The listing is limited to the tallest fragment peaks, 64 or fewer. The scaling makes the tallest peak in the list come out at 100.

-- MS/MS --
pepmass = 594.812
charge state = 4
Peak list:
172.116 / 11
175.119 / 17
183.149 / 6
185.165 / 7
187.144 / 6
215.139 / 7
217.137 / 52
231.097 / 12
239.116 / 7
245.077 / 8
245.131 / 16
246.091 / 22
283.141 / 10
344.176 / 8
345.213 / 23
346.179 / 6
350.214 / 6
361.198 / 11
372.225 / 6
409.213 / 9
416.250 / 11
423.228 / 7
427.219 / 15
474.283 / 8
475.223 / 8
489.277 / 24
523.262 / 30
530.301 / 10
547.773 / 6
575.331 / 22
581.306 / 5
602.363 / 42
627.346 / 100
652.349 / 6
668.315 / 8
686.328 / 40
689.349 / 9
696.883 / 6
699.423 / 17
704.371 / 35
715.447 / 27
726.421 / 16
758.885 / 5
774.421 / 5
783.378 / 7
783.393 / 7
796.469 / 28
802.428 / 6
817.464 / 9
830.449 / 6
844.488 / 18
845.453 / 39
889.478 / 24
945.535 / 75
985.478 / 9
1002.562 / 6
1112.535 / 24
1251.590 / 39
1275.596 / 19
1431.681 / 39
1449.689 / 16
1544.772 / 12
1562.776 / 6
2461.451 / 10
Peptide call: HTAVNYPLTDYVLYVPNAPTK [99%]
PTMs: none
Molecular formula: C111H166N26O32
Theoretical neutral mass: 2375.2161 Da
Explained intensity: 32%
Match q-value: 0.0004
Neutral mass: 2375.219 Da
Ions assigned: b2 (239.12); internal PNA (283.14); y3 (345.21); y4 (416.25); internal PLTD (427.22); b5 (523.26); b10-H2O 2+ (547.77); y6 (627.35); b6-H2O (668.32); b6 (686.33); internal PLTDYV (689.35); y7 (726.42); b7 (783.38); y8 (889.48); y9 (1002.56); b10 (1112.54); b11 (1275.60)

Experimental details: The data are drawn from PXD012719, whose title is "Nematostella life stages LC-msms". The sample was obtained from Nematostella vectensis. Proteolysis: trypsin. The peptides were measured on Q Exactive. Processing: isotope clusters collapsed and converted to charge 1; other peaks left as measured.